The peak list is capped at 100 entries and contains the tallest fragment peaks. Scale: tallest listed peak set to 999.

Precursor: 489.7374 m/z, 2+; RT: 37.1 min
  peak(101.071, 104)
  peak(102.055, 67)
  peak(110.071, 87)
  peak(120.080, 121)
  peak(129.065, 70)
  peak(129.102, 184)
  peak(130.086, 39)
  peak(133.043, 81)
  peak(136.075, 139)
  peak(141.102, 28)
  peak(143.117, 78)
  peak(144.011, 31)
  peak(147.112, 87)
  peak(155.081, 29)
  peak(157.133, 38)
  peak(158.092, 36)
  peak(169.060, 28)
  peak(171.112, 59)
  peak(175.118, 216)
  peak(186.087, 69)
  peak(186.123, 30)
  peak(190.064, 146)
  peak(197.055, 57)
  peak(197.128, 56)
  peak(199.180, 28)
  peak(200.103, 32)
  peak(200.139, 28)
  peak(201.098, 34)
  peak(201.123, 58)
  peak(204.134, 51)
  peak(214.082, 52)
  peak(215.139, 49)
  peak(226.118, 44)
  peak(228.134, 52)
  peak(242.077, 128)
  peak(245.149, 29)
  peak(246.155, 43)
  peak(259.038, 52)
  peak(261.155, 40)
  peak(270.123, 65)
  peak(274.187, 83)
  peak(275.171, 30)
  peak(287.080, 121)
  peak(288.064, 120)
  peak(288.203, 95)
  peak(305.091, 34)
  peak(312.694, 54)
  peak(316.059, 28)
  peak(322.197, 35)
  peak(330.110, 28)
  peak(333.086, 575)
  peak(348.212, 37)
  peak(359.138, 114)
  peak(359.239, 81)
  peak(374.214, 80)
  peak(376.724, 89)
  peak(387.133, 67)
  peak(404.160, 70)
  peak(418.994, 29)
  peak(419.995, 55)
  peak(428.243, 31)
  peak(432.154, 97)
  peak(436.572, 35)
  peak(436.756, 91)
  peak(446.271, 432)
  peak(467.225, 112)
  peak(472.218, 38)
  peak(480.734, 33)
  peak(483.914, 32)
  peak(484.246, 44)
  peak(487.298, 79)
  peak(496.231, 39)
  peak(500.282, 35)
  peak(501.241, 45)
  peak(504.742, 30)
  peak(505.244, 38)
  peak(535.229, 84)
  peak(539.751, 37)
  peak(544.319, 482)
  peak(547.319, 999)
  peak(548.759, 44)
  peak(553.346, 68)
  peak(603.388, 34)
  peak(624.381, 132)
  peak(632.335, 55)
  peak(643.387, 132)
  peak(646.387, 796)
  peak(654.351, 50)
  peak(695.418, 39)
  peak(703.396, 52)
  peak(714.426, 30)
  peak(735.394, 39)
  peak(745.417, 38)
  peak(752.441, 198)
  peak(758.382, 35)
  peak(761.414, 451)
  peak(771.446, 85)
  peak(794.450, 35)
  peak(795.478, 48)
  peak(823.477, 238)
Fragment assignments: y1 +R (175.118) | y2 +L (288.203) | y3 +A (359.239) | y4 +S (446.271) | y5 +T (547.319) | y6 +V (646.387) | y7 +D (761.414) | b2 +[+57.0215]-C[+57.0215]D (333.086) | b3 +V (432.154) | y1-NH3 (158.092) | a1 (190.064) | a2 (305.091) | a3 (404.160) | precursor-H2O^2+ (480.734) | VT internal (201.123) | immonium C(cam) (133.043)
Candidate peptides:
1. [+57.0215]-C[+57.0215]DVTSALR, probability 90%
Modified residues: carbamidomethylation on the N-terminus and carbamidomethylation on C1 | Molecular formula: C38H67N13O15S | Precursor error: +0.2 ppm | Share of listed intensity explained: 42% | Bonds covered: 7 of 7 | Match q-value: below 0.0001 | Species: Homo sapiens

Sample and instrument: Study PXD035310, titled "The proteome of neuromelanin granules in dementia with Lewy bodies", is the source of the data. The sample was obtained from Homo sapiens. Protein digestion was performed with trypsin. Acquisition details: instrument Orbitrap Fusion Lumos, fragmentation HCD.